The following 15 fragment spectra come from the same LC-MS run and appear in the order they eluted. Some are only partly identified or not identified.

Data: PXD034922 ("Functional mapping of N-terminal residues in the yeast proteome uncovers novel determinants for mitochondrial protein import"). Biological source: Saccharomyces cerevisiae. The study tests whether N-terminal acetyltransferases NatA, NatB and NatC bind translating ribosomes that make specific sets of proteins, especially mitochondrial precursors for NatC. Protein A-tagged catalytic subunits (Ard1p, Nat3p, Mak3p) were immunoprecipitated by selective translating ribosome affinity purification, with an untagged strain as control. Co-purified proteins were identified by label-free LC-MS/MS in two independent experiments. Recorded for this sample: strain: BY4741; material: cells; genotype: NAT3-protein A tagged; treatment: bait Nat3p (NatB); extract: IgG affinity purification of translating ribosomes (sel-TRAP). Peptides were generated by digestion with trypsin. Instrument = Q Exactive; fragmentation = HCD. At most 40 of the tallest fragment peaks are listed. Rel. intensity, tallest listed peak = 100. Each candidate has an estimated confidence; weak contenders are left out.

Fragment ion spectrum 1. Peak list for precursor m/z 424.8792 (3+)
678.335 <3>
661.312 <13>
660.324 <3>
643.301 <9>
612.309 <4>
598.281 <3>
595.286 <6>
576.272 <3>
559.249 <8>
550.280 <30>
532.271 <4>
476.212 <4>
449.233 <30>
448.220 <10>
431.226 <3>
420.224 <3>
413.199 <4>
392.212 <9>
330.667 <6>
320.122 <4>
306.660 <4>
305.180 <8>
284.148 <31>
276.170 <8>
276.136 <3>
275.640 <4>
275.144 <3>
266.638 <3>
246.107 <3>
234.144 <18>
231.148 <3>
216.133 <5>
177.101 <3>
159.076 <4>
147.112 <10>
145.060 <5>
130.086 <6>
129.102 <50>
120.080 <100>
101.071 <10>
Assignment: KFDEIFQAM(ox)K - about even, 60%
Precursor neutral mass: 1271.616 Da
Peak identities: [(147.112, "y1 +K"), (276.170, "b2 +KF"), (129.102, "y1-H2O"), (130.086, "y1-NH3"), (276.136, "y2-H2O"), (476.212, "y4-NH3"), (101.071, "imm. Q"), (120.080, "imm. F")]

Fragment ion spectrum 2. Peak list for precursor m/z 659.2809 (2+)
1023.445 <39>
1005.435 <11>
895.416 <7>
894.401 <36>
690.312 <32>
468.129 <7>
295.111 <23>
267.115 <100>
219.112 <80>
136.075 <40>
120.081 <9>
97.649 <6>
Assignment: YMEGFSNNNNK - highly likely, 90%
Modifications: none
Elemental formula: C55H80N16O20S
Precursor neutral mass: 1316.547 Da
Peak identities: [(690.312, "y6"), (894.401, "y8 +GF"), (1023.445, "y9 +E"), (295.111, "b2 +YM"), (1005.435, "y9-H2O"), (267.115, "a2"), (120.081, "imm. F"), (136.075, "imm. Y")]

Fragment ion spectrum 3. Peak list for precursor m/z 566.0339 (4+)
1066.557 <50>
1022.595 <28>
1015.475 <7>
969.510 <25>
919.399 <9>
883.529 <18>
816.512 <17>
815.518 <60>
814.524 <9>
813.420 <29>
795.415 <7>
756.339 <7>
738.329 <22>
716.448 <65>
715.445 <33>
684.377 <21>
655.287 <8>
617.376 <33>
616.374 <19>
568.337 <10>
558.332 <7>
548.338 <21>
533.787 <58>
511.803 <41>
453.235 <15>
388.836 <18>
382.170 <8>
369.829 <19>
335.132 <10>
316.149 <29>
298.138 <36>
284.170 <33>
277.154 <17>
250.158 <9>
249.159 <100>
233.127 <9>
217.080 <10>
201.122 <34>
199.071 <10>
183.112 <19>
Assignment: YIAAHNNFTYPGVETWLHK - highly likely, 90%
Modifications: none
Elemental formula: C107H149N27O28
Precursor neutral mass: 2260.106 Da
Peak identities: [(284.170, "y2 +HK"), (684.377, "y5 +TWL"), (813.420, "y6 +E"), (969.510, "y8 +GV"), (1066.557, "y9 +P"), (533.787, "y9(2+)"), (277.154, "b2 +YI"), (795.415, "y6-H2O"), (249.159, "a2")]

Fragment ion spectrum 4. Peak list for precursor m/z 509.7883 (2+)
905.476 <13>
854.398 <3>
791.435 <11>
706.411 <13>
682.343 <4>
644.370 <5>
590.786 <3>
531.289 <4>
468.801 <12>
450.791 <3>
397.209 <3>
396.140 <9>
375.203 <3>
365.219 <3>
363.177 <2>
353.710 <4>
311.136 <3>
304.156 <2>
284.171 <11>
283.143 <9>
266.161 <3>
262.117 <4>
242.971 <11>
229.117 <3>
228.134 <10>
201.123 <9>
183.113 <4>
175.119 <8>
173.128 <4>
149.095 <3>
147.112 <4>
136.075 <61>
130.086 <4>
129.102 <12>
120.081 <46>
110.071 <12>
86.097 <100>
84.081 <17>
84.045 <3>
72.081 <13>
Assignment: INFLNIER - almost certain, 99%
Modifications: none
Elemental formula: C46H75N13O13
Precursor neutral mass: 1017.562 Da
Peak identities: [(175.119, "y1 +R"), (304.156, "y2 +E"), (531.289, "y4 +NI"), (644.370, "y5 +L"), (791.435, "y6 +F"), (905.476, "y7 +N"), (228.134, "b2 +IN"), (375.203, "b3 +F"), (262.117, "NF internal"), (84.045, "imm. E-H2O"), (86.097, "imm. L/I"), (120.081, "imm. F")]

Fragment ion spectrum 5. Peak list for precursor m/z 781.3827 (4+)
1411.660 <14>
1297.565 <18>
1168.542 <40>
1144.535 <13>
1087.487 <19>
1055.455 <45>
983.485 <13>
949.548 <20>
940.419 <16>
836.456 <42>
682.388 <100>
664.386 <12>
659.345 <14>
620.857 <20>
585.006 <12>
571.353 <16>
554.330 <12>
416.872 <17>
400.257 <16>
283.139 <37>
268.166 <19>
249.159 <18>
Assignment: KLSAPGQPGLYIDQDELEIDEDEYKEK - highly likely, 90%
Modifications: none
Elemental formula: C137H212N32O51
Precursor neutral mass: 3121.502 Da
Peak identities: [(940.419, "y7"), (1055.455, "y8 +D"), (1168.542, "y9 +I"), (1297.565, "y10 +E"), (1087.487, "y17(2+)"), (400.257, "b4"), (249.159, "b5(2+) +P"), (554.330, "b6 +G"), (682.388, "b7 +Q"), (836.456, "b9 +PG"), (949.548, "b10 +L"), (664.386, "b7-H2O"), (268.166, "PGL internal"), (283.139, "PGQ internal"), (659.345, "PGLYID internal")]

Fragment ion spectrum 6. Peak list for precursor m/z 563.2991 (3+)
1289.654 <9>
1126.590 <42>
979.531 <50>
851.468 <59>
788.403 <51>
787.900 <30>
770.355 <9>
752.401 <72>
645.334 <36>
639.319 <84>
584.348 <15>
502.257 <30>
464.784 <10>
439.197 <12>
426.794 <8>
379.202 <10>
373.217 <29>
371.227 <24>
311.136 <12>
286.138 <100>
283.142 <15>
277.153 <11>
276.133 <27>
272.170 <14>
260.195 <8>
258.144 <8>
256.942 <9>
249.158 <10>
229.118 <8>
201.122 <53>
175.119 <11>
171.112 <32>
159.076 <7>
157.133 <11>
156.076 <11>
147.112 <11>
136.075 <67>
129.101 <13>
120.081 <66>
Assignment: IGDIYFQVLHETPR - almost certain, 99%
Modifications: none
Elemental formula: C78H118N20O22
Precursor neutral mass: 1686.875 Da
Peak identities: [(175.119, "y1 +R"), (272.170, "y2 +P"), (373.217, "y3 +T"), (502.257, "y4 +E"), (639.319, "y5 +H"), (752.401, "y6 +L"), (851.468, "y7 +V"), (979.531, "y8 +Q"), (1126.590, "y9 +F"), (1289.654, "y10 +Y"), (645.334, "y10(2+)"), (787.900, "y13(2+) +GDI"), (171.112, "b2 +IG"), (286.138, "b3 +D"), (258.144, "a3"), (201.122, "DI-CO internal"), (229.118, "DI internal"), (249.158, "IY-CO internal"), (276.133, "FQ internal"), (277.153, "IY internal"), (283.142, "YF-CO internal"), (311.136, "YF internal"), (439.197, "YFQ internal"), (120.081, "imm. F"), (136.075, "imm. Y"), (788.403, "y13(2+) 13C")]

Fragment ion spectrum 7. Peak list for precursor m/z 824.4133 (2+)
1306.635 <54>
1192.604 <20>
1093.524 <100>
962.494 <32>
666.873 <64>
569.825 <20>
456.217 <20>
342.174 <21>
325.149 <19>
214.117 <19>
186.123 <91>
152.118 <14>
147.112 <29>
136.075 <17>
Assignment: NVQNVMDSQLQMLK - highly likely, 90%
Modifications: none
Elemental formula: C68H118N20O23S2
Precursor neutral mass: 1646.812 Da
Peak identities: [(147.112, "y1 +K"), (962.494, "y8"), (1093.524, "y9 +M"), (1192.604, "y10 +V"), (1306.635, "y11 +N"), (214.117, "b2 +NV"), (342.174, "b3 +Q"), (456.217, "b4 +N"), (325.149, "b3-NH3"), (186.123, "a2")]

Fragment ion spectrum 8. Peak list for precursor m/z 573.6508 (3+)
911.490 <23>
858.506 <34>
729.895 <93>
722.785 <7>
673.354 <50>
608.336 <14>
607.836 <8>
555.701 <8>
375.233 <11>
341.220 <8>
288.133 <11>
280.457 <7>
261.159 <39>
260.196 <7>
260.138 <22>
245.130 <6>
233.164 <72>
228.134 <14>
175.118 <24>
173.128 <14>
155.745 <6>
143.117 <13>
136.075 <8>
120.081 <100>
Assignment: FLIMFRPPVQDTVR - highly likely, 90%
Modifications: none
Elemental formula: C80H127N21O19S
Precursor neutral mass: 1717.931 Da
Peak identities: [(175.118, "y1 +R"), (375.233, "y3 +TV"), (911.490, "y8"), (607.836, "y10(2+) +FR"), (673.354, "y11(2+) +M"), (729.895, "y12(2+) +I"), (261.159, "b2 +FL"), (233.164, "a2"), (228.134, "VQ internal"), (245.130, "IM internal"), (120.081, "imm. F")]

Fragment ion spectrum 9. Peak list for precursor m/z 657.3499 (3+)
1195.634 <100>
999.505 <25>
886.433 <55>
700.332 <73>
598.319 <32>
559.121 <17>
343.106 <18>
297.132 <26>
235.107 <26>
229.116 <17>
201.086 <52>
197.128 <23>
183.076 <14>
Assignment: EALQSFVPVLSVTEGTHR - highly likely, 90%
Modifications: none
Elemental formula: C87H140N24O28
Precursor neutral mass: 1969.028 Da
Peak identities: [(700.332, "y6"), (886.433, "y8 +SV"), (999.505, "y9 +L"), (1195.634, "y11 +PV"), (598.319, "y11(2+)"), (201.086, "b2 +EA"), (183.076, "b2-H2O"), (197.128, "VP internal"), (235.107, "SF internal")]

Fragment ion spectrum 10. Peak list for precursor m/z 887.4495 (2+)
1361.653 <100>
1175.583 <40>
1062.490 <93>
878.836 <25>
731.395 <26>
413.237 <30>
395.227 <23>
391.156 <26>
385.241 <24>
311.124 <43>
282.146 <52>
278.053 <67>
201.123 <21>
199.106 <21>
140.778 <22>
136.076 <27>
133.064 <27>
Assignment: TPTIWLSEDDQELVK - highly likely, 90%
Modifications: none
Elemental formula: C79H124N18O28
Precursor neutral mass: 1772.884 Da
Peak identities: [(731.395, "y6"), (1062.490, "y9 +SED"), (1175.583, "y10 +L"), (1361.653, "y11 +W"), (199.106, "b2 +TP"), (413.237, "b4 +TI"), (282.146, "b3-H2O"), (395.227, "b4-H2O"), (385.241, "a4"), (201.123, "LS internal")]

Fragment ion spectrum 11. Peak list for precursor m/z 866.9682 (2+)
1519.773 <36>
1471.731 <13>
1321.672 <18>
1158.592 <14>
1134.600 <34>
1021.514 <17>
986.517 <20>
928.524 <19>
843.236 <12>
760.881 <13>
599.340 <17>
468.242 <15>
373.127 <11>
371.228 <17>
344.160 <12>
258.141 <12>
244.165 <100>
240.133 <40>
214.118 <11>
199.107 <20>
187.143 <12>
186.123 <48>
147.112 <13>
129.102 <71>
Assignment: EKLDIILDASYLDPK - highly likely, 90%
Modifications: none
Elemental formula: C79H129N17O26
Precursor neutral mass: 1731.922 Da
Peak identities: [(147.112, "y1 +K"), (244.165, "y2 +P"), (1021.514, "y9"), (1134.600, "y10 +I"), (258.141, "b2 +EK"), (371.228, "b3 +L"), (599.340, "b5 +DI"), (129.102, "y1-H2O"), (240.133, "b2-H2O"), (468.242, "b4-H2O")]

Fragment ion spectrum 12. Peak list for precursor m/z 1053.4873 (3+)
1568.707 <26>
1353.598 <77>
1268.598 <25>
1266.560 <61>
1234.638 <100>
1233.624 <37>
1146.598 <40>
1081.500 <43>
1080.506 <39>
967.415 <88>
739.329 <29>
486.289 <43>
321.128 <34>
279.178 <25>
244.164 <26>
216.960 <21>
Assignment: APLPDHGGIQNDFDLNTSWIMNDSEFPK - highly likely, 90%
Modifications: none
Elemental formula: C140H204N36O46S
Precursor neutral mass: 3157.440 Da
Peak identities: [(244.164, "y2 +PK"), (967.415, "y8"), (1080.506, "y9 +I"), (1266.560, "y10 +W"), (1353.598, "y11 +S"), (1568.707, "y13 +NT"), (739.329, "b14(2+)"), (1081.500, "y9 13C")]

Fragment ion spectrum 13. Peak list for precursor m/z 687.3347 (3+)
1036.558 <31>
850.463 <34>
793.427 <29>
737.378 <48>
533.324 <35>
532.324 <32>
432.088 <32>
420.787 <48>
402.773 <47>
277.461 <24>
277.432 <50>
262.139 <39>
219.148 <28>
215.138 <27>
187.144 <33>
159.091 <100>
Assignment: ITSDYESVEWLNTFLDK - highly likely, 90%
Modifications: none
Elemental formula: C94H138N20O32
Precursor neutral mass: 2058.982 Da
Peak identities: [(262.139, "y2 +DK"), (737.378, "y6"), (850.463, "y7 +L"), (215.138, "b2 +IT"), (187.144, "a2"), (159.091, "imm. W")]

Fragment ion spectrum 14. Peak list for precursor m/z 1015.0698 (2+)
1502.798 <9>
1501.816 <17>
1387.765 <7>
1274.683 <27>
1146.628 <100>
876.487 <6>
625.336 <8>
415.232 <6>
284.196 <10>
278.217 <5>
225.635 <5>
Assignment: GLIMLNLQPASVINNYLR - highly likely, 90%
Modifications: none
Elemental formula: C91H153N25O25S
Precursor neutral mass: 2028.125 Da
Peak identities: [(1146.628, "y10"), (1274.683, "y11 +Q"), (1387.765, "y12 +L"), (1501.816, "y13 +N"), (284.196, "b3 +GLI"), (415.232, "b4 +M"), (625.336, "b6-NH3")]

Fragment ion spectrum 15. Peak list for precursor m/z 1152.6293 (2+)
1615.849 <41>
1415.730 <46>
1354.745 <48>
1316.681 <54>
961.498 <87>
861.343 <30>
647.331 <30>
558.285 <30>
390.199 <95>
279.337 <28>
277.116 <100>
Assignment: FELISVSLVNQLSNIENSIGK - highly likely, 90%
Modifications: none
Elemental formula: C102H170N26O34
Precursor neutral mass: 2303.244 Da
Peak identities: [(647.331, "y6"), (961.498, "y9 +SNI"), (1316.681, "y12 +NQL"), (1415.730, "y13 +V"), (1615.849, "y15 +SL"), (277.116, "b2 +FE"), (390.199, "b3 +L")]